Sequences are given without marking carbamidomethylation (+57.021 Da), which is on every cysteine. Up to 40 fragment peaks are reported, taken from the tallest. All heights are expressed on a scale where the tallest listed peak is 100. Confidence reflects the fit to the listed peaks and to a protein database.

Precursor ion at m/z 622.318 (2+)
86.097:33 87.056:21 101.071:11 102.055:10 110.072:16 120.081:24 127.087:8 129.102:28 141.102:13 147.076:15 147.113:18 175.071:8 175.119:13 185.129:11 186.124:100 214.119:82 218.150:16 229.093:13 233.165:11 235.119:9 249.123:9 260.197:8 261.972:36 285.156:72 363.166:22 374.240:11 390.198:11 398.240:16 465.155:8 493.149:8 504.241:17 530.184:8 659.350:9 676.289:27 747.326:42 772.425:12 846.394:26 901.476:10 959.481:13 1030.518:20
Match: NVALVAGDNGDAK - almost certain, 99%
Elemental formula: C51H86N16O20 | Explained intensity: 65% | Cleavages seen: 9 of 12 | Neutral mass: 1242.621 Da | Order not shown by the fragments: N1-V2, G7-D8, G10-D11
Peak assignments:
86.097 33 immonium L/I
87.056 21 a1
101.071 11 ?
102.055 10 ?
110.072 16 ?
120.081 24 ?
127.087 8 ?
129.102 28 y1-H2O
141.102 13 ?
147.076 15 ?
147.113 18 y1
175.071 8 ?
175.119 13 ?
185.129 11 int. AL
186.124 100 a2
214.119 82 b2
218.150 16 y2
229.093 13 ?
233.165 11 ?
235.119 9 ?
249.123 9 ?
260.197 8 ?
261.972 36 ?
285.156 72 b3
363.166 22 ?
374.240 11 ?
390.198 11 y4
398.240 16 b4
465.155 8 ?
493.149 8 ?
504.241 17 y5
530.184 8 ?
659.350 9 ?
676.289 27 y7
747.326 42 y8
772.425 12 ?
846.394 26 y9
901.476 10 ?
959.481 13 y10
1030.518 20 y11

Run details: Sample species: Canis lupus familiaris. Recorded for this sample: strain: adipose-derived mesenchymal stem cells; material: secretome (conditioned culture medium); health: healthy donor; medium: serum-free DMEM low glucose, 48 h; extract: TCA/deoxycholate protein precipitation, trypsin digest. enzyme=trypsin. Spectra were acquired on Q Exactive Plus.